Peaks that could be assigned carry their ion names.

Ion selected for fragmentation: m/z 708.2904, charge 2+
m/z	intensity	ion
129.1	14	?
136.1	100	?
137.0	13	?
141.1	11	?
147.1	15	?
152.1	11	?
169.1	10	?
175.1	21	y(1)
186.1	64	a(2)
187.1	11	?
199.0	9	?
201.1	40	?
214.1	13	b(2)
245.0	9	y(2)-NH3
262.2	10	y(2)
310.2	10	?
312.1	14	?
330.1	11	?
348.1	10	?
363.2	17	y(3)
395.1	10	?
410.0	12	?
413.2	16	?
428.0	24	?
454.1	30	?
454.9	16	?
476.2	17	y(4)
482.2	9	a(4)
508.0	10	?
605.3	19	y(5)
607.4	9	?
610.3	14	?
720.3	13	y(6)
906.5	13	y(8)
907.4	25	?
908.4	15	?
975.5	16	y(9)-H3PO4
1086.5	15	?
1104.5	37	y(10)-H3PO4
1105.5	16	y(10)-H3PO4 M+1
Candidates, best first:
- NVES[Phospho]GEDELTSR [99%]
Calculated monoisotopic mass: 1414.5613 Da
Precursor mass error: +3.5 ppm
Protein match: Serine/threonine-protein phosphatase PGAM5, mitochondrial (Pgam5, Q8BX10)
Position in protein: 76-87
Organism: Mus musculus
Measured neutral mass: 1414.566 Da
Residues the ladder does not order: N1-V2, E3-S4, G5-E6

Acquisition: Biological source: Mus musculus. These spectra were measured on Orbitrap Fusion Lumos. Low-resolution MS/MS; allow 0.5 m/z on fragment masses.